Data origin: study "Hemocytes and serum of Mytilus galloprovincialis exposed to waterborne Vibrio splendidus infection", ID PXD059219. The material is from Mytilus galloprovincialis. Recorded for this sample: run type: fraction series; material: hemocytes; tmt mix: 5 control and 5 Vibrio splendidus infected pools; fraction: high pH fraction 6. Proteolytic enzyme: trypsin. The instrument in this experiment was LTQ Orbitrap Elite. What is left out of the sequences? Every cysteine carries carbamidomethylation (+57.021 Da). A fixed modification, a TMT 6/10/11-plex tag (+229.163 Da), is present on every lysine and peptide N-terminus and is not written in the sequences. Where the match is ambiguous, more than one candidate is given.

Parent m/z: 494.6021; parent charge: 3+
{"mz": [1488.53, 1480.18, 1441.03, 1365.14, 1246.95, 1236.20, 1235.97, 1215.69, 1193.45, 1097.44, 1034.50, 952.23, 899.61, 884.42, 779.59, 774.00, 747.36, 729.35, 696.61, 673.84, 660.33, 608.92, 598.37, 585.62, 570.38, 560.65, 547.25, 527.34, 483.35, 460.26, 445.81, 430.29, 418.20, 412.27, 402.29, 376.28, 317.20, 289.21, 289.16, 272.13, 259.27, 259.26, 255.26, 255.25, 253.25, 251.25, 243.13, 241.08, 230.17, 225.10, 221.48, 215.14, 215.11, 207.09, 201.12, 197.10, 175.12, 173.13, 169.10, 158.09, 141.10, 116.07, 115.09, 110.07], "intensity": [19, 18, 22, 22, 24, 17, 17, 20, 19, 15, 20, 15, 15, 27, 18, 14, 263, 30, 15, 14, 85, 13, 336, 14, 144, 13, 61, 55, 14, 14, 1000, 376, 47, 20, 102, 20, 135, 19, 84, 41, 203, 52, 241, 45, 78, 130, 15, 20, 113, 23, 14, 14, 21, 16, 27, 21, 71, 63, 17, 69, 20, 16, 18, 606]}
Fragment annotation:
175.12 y1 +R
289.16 y3 +GG
418.20 y4 +E
547.25 y5 +E
660.33 y6 +L
747.36 y7 +S
884.42 y8 +H
317.20 b1 +S
430.29 b2 +I
527.34 b3 +P
598.37 b4 +A
158.09 y1-NH3
215.11 y2-NH3
272.13 y3-NH3
729.35 y7-H2O
1034.50 y10-H2O
412.27 b2-H2O
289.21 a1
402.29 a2
570.38 a4
141.10 internal PA-CO
169.10 internal PA
173.13 internal SL-CO
197.10 internal HS-CO
201.12 internal SL
207.09 internal HS-H2O
215.14 internal LE-CO
225.10 internal HS
243.13 internal LE
110.07 imm(H)
230.17 whole tag
ID: SIPAHSLEEGGR
Posterior probability: 0.99
Formula: C60[13C]4H105N18[15N]O21; Calculated mass: 1480.7837 Da; Intensity explained: 57%; From protein: Uncharacterized protein (MGAL_10B015569, A0A8B6ES39); Location: 242-253; Species: Mytilus galloprovincialis; Neutral mass: 1480.784 Da